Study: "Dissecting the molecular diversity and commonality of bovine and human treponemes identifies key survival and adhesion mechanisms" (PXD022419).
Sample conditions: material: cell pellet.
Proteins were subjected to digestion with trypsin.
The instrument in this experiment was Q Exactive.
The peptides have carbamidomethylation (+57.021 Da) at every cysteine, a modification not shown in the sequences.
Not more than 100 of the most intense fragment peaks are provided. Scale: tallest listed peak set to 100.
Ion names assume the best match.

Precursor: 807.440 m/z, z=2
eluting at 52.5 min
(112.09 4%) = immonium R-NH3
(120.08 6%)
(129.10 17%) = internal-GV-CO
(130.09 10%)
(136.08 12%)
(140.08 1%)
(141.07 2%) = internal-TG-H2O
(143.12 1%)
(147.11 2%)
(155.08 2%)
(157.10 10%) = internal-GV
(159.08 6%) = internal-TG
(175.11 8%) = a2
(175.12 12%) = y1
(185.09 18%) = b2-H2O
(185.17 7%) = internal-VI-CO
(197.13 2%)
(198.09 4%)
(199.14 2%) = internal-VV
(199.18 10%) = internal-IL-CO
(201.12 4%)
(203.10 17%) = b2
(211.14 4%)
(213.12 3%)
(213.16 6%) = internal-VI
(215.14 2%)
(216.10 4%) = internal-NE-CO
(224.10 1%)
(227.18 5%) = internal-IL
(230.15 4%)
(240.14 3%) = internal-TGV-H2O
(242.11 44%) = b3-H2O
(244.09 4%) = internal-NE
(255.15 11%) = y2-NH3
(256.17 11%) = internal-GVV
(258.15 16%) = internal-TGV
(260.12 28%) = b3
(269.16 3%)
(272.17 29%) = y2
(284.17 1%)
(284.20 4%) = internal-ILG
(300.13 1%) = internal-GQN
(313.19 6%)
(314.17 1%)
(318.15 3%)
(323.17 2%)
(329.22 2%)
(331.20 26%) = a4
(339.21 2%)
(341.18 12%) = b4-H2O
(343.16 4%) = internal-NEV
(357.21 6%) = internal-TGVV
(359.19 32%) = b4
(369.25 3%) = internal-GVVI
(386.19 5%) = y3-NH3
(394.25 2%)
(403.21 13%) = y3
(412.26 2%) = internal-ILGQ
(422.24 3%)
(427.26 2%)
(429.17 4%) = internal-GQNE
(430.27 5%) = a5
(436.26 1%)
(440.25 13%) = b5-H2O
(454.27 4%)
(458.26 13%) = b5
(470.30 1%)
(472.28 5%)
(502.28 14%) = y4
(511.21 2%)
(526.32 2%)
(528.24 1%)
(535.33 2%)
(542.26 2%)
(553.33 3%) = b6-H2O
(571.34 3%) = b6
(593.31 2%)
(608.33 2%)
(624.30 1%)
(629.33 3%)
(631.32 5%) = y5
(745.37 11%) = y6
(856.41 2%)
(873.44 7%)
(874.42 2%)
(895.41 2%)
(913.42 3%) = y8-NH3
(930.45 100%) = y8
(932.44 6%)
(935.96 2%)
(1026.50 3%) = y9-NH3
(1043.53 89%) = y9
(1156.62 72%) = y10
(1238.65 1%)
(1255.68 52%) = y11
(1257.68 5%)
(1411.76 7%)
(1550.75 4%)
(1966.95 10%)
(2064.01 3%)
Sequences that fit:
  TTGVVILGQNEVMPR (confidence 99%)
PTMs: none
Elemental formula: C69H120N20O22S
Calculated monoisotopic mass: 1612.8607 Da
Backbone bonds with an ion: 12 of 14
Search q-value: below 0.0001
Protein: CheR methyltransferase, SAM binding domain protein (cheR, A0A0B7GXL6)
Location: 415-429
Measured neutral mass: 1612.865 Da
Order not fixed by the main ion series: G8-Q9